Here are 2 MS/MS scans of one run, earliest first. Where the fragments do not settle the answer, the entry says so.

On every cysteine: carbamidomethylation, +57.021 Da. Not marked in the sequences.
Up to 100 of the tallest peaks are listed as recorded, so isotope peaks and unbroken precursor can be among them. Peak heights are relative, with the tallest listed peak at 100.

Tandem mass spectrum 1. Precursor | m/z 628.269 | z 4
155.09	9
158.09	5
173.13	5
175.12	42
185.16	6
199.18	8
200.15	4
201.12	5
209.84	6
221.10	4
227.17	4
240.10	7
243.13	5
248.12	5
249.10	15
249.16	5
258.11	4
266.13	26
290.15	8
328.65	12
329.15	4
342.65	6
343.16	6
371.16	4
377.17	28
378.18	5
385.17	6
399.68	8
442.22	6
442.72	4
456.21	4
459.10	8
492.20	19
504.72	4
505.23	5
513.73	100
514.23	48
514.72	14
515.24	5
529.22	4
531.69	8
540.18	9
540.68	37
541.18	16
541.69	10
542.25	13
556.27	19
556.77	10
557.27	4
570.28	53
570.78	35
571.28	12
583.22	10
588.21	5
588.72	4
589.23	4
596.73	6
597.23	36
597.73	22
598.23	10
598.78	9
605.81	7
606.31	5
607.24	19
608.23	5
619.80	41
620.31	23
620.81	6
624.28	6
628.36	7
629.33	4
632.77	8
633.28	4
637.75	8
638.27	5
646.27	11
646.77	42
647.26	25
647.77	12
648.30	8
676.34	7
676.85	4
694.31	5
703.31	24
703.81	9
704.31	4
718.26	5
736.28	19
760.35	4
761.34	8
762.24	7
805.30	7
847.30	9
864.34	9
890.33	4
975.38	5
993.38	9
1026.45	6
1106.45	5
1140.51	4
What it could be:
1. HQHGSHGGLDIVIIEQEDDSDR, carrying an iron(III) ion in place of three protons (+52.911 Da) at an undetermined site (high)
Protein: Semenogelin-1 (SEMG1, P04279)
Residues: 426-447
Organism: Homo sapiens
Measured neutral mass: 2509.047 Da
Peak labels:
m/z 175.12: y1
m/z 377.17: y3
m/z 266.13: b2
m/z 703.31: y19(3+)
m/z 607.24: y5
m/z 736.28: y6
m/z 492.20: y4
m/z 249.10: b2-17
m/z 646.27: b12(2+)
m/z 864.34: y7
m/z 993.38: y8
m/z 540.18: b10(2+)
m/z 847.30: y7-17
m/z 637.75: b12-17(2+)
m/z 399.68: b8(2+)
m/z 290.15: y2
m/z 596.73: b11(2+)
m/z 385.17: b3-18
m/z 342.65: b6(2+)
m/z 975.38: y8-18
m/z 248.12: b2-18
m/z 588.21: b11-17(2+)
m/z 718.26: y6-18
m/z 1106.45: y9
m/z 158.09: y1-17
m/z 456.21: b9(2+)
m/z 529.22: b5-18
m/z 589.23: y5-18
m/z 371.16: b7(2+)
m/z 588.72: b11-17(2+) iso1

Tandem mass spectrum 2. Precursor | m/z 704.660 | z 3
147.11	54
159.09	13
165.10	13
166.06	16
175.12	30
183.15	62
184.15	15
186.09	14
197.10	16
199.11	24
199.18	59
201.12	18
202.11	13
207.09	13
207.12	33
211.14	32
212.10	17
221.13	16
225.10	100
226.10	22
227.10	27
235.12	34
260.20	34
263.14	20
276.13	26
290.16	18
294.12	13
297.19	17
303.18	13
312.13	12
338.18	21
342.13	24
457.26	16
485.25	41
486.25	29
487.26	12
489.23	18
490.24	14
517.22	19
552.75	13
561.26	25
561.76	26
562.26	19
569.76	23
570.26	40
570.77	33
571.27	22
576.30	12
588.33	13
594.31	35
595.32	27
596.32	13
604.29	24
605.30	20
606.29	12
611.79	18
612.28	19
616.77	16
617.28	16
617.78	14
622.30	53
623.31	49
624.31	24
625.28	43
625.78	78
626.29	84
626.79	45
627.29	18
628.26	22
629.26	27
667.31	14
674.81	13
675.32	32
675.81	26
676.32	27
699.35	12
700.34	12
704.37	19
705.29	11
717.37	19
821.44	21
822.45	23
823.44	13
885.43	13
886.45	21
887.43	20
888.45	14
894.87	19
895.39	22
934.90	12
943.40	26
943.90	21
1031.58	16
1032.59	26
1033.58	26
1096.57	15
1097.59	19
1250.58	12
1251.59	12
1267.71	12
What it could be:
1. IIPGGIYDADLNDEWVQR, carrying a calcium ion in place of two protons (+37.947 Da) at an undetermined site (low)
Measured neutral mass: 2110.958 Da
Peak labels:
m/z 199.18: a2
m/z 175.12: y1
m/z 943.40: y16(2+)
m/z 943.90: y16(2+) iso1
m/z 894.87: y15(2+)
m/z 717.37: y5
m/z 159.09: immonium W
m/z 588.33: y4
m/z 303.18: y2
m/z 699.35: y5-18
m/z 934.90: y16-17(2+)

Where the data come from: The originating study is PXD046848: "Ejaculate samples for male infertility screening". The biological source of the sample is Homo sapiens. For digestion, trypsin was used. For these measurements the instrument was Q Exactive HF.